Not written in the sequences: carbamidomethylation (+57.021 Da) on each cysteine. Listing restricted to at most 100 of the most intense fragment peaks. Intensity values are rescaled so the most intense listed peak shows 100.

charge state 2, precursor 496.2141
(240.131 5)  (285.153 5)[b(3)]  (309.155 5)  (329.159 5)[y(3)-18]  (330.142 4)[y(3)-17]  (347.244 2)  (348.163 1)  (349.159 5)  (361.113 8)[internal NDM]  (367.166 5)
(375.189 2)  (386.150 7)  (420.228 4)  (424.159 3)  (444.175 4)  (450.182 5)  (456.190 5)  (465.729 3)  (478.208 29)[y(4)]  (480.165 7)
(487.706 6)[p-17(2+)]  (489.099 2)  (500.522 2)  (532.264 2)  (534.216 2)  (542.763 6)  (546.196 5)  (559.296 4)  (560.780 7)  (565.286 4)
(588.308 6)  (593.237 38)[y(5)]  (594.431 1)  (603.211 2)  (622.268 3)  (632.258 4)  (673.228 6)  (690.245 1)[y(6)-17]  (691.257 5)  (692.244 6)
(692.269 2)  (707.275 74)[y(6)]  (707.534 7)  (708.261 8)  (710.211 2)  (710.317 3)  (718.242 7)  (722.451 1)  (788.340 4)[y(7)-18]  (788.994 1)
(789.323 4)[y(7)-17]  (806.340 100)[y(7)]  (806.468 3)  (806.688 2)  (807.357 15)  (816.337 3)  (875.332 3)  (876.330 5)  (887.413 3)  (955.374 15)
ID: GQVNDMGDR (almost certain, 99%)
PTMs: none
Theoretical neutral mass: 990.4189 Da
Precursor error: -5.3 ppm
Matched intensity: 57%
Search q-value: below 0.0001
Source protein: Elongation factor G (fusA, A0A1M5L9A9)
Protein positions: 652-660
Measured neutral mass: 990.414 Da
Order not fixed by the main ion series: G1-Q2, M6-R9

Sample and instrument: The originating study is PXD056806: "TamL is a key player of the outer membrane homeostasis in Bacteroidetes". The biological source of the sample is Flavobacterium johnsoniae. Conditions of this sample: medium: CYE medium. Digestion protease: trypsin. Acquisition instrument: timsTOF Pro.